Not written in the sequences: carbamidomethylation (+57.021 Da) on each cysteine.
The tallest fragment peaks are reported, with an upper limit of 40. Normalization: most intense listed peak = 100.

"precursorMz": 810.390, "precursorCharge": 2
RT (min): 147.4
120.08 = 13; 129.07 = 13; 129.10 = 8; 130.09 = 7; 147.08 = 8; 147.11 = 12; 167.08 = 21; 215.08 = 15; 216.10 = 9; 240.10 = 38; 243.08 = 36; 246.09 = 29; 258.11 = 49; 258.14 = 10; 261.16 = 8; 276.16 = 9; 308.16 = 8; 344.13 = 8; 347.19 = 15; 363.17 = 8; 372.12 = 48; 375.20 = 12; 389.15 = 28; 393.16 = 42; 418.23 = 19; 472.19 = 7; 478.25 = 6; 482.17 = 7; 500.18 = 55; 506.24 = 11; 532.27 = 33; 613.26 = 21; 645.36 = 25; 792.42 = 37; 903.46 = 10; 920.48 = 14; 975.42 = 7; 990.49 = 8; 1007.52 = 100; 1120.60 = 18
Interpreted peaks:
120.08	imm. F
129.10	y(1)-H2O
130.09	y(1)-NH3
147.11	y(1)
215.08	a(2)
216.10	internal SQ
240.10	internal EQ-H2O
243.08	b(2)
258.11	internal EQ
258.14	y(2)-H2O
261.16	internal FL
276.16	y(2)
344.13	a(3)
347.19	y(3)
363.17	internal SQF
372.12	b(3)
375.20	internal FLN
389.15	internal MEQ
418.23	y(4)
472.19	a(4)
482.17	b(4)-H2O
500.18	b(4)
532.27	y(5)
613.26	b(5)
645.36	y(6)
792.42	y(7)
903.46	y(8)-NH3
920.48	y(8)
975.42	b(8)
990.49	y(9)-NH3
1007.52	y(9)
1120.60	y(10)
Putative peptide: [-17.0265]-QMEQISQFLNAAEK
How sure: 99%
Formula: C70H110N18O24S
Monoisotopic mass: 1618.7661 Da
Share of listed intensity explained: 83%
Bond coverage: 12 of 13
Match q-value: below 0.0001
Protein match: Transgelin (tagln, A0A8P4GMC9)
Protein positions: 182-195
Protein's organism: Dicentrarchus labrax
Precursor neutral mass: 1618.765 Da
Order not fixed by the main ion series: Q1-M2

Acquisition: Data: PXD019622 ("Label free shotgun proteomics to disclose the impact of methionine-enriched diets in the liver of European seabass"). Taxon: Dicentrarchus labrax. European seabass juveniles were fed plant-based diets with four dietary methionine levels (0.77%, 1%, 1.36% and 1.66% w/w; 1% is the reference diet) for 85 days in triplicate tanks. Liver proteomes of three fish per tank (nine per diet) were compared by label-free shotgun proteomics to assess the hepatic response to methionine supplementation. Liver protein extracted in urea/thiourea/CHAPS, 2-D cleanup, SP3 preparation, Trypsin/LysC digestion; nanoLC on 50 cm C18 EASY-Spray column coupled to Q Exactive, positive DDA top-10 HCD; TOP3 precursor-intensity label-free quantification. Sample details: material: liver; time: 85 days of feeding. Digestion protease: trypsin. The peptides were measured on Q Exactive.